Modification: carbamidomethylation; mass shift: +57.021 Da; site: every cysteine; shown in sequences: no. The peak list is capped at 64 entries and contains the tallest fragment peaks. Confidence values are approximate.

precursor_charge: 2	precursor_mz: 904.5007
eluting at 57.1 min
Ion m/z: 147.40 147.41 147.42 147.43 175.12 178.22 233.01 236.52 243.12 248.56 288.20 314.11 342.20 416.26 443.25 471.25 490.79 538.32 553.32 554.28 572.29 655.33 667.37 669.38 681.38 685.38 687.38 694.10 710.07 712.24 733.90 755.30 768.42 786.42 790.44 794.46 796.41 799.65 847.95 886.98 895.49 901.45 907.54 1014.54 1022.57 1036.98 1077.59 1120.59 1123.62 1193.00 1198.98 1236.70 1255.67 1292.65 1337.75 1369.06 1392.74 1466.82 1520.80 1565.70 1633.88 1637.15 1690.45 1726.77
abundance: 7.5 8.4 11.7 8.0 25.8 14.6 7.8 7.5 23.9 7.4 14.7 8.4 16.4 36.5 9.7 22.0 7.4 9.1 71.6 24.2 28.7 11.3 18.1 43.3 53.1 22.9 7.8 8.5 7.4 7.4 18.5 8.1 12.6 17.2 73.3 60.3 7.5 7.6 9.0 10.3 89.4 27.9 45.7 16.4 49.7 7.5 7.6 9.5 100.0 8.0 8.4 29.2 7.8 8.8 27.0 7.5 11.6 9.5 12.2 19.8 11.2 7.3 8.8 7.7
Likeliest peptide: LDLETLTDILQHQIR [0.99]
Mods: none
Precursor mass error: +1.6 ppm
Intensity explained: 77%
Backbone bonds with an ion: 14 of 14
Precursor neutral mass: 1806.987 Da
Ions assigned: 175.12 [y1], 288.20 [y2], 342.20 [b3], 416.26 [y3], 443.25 [a4], 471.25 [b4], 553.32 [y4], 554.28 [b5-H2O], 572.29 [b5], 667.37 [b6-H2O], 669.38 [y11(2+)], 681.38 [y5], 685.38 [b6], 733.90 [y12(2+)], 768.42 [b7-H2O], 786.42 [b7], 790.44 [y13(2+)], 794.46 [y6], 847.95 [y14(2+)], 895.49 [prec-H2O(2+)], 901.45 [b8], 907.54 [y7], 1014.54 [b9], 1022.57 [y8], 1123.62 [y9], 1236.70 [y10], 1255.67 [b11], 1337.75 [y11], 1392.74 [b12], 1520.80 [b13], 1633.88 [b14]

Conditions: Sample details: run type: standard. For these spectra the fragmentation method was HCD. No biological sample was used; the peptides were synthesised.